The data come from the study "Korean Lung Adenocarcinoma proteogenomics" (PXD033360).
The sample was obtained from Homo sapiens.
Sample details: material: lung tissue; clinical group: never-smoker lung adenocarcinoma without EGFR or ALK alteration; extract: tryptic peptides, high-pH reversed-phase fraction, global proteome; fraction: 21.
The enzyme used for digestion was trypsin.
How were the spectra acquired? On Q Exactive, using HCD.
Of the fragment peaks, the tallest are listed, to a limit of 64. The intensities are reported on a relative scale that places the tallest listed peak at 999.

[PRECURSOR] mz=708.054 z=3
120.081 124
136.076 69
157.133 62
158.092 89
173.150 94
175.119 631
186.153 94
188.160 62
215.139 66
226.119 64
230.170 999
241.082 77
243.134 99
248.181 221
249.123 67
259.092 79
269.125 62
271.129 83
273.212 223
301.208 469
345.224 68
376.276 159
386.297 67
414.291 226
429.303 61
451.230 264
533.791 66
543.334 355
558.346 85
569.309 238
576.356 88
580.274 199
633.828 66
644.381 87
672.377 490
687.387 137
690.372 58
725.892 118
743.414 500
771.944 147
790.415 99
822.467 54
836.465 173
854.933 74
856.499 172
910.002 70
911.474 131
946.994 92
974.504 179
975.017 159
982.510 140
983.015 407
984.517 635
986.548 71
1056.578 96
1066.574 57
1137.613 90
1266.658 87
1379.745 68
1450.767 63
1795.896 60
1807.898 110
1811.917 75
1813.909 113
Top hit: (tmt)-ALEEALEAK(tmt)EEFER
Certainty: 0.99
Calculated mass: 2121.1359 Da
Share of listed intensity explained: 69%
Bond coverage: 12 of 13
Organism: Homo sapiens
Order taken from the database: K9-E10
Ions assigned: tag ion at 230.170; y1 at 175.119; b5 at 743.414; b4 at 672.377; b1 at 301.208; b3 at 543.334; y3 at 451.230; y7 2+ at 569.309; b2 at 414.291; a1 at 273.212; y4 at 580.274; b11 2+ at 836.465; b6 at 856.499; b10 2+ at 771.944; int(EAK(tmt)E) at 687.387; y13 2+ at 911.474; Imm-F at 120.081; y10 2+ at 725.892; y11 2+ at 790.415; int(LE) at 243.134; b8 at 1056.578; y7 at 1137.613; y1-NH3 at 158.092; a4 at 644.381; y8 at 1266.658; int(EAK(tmt)) at 558.346; int(EE) at 259.092; int(EE-H2O) at 241.082; y12 2+ at 854.933; b12 2+ at 910.002; y9 at 1379.745; a2 at 386.297; int(LE-CO) at 215.139; y8 2+ at 633.828; y6 2+ at 533.791; y3 2+ at 226.119; y10 at 1450.767; int(AK(tmt)) at 429.303; y9 2+ at 690.372; y6 at 1066.574